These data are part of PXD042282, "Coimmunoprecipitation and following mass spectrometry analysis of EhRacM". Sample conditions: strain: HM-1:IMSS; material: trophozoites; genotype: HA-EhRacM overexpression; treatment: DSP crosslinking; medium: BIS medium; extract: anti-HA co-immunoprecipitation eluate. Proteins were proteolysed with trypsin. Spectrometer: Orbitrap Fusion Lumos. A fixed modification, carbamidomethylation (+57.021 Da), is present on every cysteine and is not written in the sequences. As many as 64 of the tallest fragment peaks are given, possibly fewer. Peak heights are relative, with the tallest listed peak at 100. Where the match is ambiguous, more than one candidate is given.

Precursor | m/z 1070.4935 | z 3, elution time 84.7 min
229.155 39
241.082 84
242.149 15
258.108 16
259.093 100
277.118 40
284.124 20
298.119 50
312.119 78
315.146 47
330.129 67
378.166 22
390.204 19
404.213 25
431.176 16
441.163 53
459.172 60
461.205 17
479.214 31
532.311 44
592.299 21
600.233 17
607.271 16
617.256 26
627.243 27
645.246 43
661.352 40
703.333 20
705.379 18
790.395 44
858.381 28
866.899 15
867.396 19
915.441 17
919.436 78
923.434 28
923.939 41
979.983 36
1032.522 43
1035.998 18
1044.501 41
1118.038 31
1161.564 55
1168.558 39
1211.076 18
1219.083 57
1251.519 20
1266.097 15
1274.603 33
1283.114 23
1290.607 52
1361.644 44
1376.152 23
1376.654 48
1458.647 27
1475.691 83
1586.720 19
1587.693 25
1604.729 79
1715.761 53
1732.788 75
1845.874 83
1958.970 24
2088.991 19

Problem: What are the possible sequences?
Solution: EAEEWQTTFEILQENAEEIEEEKQEK [0.95]; or EEAEWQTTFEILQENAEEIEEEKQEK [0.05]

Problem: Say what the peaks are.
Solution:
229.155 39 ?
241.082 84 EE-H2O internal
242.149 15 LQ internal
258.108 16 QE internal
259.093 100 EE internal
277.118 40 FE internal
284.124 20 ?
298.119 50 ?
312.119 78 b3-H2O
315.146 47 WQ internal
330.129 67 b3
378.166 22 TFE internal
390.204 19 FEI internal
404.213 25 y3
431.176 16 a4
441.163 53 b4-H2O
459.172 60 b4
461.205 17 ?
479.214 31 TTFE internal
532.311 44 y4
592.299 21 ?
600.233 17 ?
607.271 16 ?
617.256 26 a5
627.243 27 b5-H2O
645.246 43 b5
661.352 40 y5
703.333 20 ?
705.379 18 ?
790.395 44 y6
858.381 28 y14-NH3^2
866.899 15 y14^2
867.396 19 y14^2 13C
915.441 17 ?
919.436 78 y7
923.434 28 y15^2
923.939 41 y15^2 13C
979.983 36 y16^2
1032.522 43 y8
1035.998 18 y17-NH3^2
1044.501 41 y17^2
1118.038 31 y18^2
1161.564 55 y9
1168.558 39 y19^2
1211.076 18 ?
1219.083 57 y20^2
1251.519 20 b10
1266.097 15 ?
1274.603 33 y21-NH3^2
1283.114 23 y21^2
1290.607 52 y10
1361.644 44 y11
1376.152 23 y22^2
1376.654 48 y22^2 13C
1458.647 27 y12-NH3
1475.691 83 y12
1586.720 19 y13-H2O
1587.693 25 y13-NH3
1604.729 79 y13
1715.761 53 y14-NH3
1732.788 75 y14
1845.874 83 y15
1958.970 24 y16
2088.991 19 ?

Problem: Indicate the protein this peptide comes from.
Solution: Coronin (EHI_122800, C4M5M6), residues 554 to 579.

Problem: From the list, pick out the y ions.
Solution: y3, y4, y5, y6, y7, y8, y9, y10, y11, y12, y13, y14, y15, y16, y17, y18, y19, y20, y21 and y22.

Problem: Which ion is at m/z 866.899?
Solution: The peak at m/z 866.899 belongs to y14^2, i.e. the last 14 residues (QENAEEIEEEKQEK), charge 2+.

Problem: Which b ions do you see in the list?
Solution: b3, b4, b5 and b10.